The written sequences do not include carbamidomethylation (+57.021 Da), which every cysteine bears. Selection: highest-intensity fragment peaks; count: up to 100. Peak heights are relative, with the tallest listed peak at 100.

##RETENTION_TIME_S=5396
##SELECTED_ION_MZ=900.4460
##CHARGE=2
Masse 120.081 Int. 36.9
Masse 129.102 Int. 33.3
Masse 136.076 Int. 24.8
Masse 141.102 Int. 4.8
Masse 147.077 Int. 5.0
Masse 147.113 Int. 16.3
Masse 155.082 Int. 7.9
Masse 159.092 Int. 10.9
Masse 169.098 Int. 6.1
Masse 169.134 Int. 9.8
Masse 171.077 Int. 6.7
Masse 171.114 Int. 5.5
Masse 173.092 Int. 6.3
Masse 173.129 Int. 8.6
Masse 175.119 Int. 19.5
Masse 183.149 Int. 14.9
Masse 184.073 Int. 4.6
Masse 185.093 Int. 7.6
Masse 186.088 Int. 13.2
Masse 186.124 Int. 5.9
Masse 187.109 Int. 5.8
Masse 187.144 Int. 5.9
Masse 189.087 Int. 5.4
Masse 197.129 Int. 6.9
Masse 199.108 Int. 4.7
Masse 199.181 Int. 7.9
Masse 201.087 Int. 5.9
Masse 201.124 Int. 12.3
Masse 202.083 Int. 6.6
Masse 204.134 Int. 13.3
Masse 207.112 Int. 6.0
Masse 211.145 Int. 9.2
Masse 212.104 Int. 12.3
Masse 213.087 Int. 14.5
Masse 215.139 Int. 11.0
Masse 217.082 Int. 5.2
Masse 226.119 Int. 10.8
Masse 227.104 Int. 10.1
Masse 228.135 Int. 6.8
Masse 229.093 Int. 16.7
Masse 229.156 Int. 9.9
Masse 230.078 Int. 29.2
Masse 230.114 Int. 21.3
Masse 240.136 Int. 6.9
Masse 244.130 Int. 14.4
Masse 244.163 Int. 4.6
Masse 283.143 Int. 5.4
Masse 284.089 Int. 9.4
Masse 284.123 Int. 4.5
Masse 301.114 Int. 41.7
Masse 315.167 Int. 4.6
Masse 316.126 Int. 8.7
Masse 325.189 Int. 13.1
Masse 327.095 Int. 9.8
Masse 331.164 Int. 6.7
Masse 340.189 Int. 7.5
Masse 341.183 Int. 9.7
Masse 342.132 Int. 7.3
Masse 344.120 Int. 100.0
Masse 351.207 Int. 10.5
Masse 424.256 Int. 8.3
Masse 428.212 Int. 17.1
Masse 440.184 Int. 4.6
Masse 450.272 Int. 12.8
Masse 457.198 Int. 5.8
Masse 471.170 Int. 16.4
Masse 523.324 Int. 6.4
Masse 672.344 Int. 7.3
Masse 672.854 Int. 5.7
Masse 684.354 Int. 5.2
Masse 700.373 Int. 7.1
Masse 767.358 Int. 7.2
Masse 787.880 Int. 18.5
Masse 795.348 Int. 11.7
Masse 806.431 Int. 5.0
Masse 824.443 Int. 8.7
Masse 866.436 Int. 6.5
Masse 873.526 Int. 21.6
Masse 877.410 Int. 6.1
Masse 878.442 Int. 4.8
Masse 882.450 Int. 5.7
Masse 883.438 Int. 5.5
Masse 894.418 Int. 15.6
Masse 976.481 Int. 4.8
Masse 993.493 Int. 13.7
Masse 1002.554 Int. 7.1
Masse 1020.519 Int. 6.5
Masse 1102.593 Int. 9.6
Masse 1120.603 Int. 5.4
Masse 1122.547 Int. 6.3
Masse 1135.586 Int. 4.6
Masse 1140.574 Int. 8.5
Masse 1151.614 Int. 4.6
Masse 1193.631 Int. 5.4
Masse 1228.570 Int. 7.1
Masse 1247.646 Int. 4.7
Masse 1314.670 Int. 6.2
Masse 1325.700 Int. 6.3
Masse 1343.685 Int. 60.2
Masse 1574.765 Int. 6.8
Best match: [Carbamyl]-ANDIPDEEPNLVVFGK
Est. probability: 80%
Measured neutral mass: 1798.877 Da
Labelled peaks: immonium F 120.081, y1-H2O 129.102, y1 147.113, y2-H2O 186.124, y2-NH3 187.109, y2 204.134, b2 229.093, a3 316.126, internal-PNL 325.189, b3-NH3 327.095, internal-PDE 342.132, b3 344.120, y3 351.207, internal-PNLV 424.256, b4-NH3 440.184, y4 450.272, b4 457.198, internal-PDEE 471.170, internal-PNLVV 523.324, y12²⁺ 672.344, y8 873.526, y9 1002.554, y12 1343.685

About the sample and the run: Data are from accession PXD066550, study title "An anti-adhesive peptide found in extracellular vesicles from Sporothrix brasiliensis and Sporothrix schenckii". The material is from Sporothrix sp. Proteolysis was carried out with trypsin. Mass spectrometer Orbitrap Exploris 480, fragmentation HCD.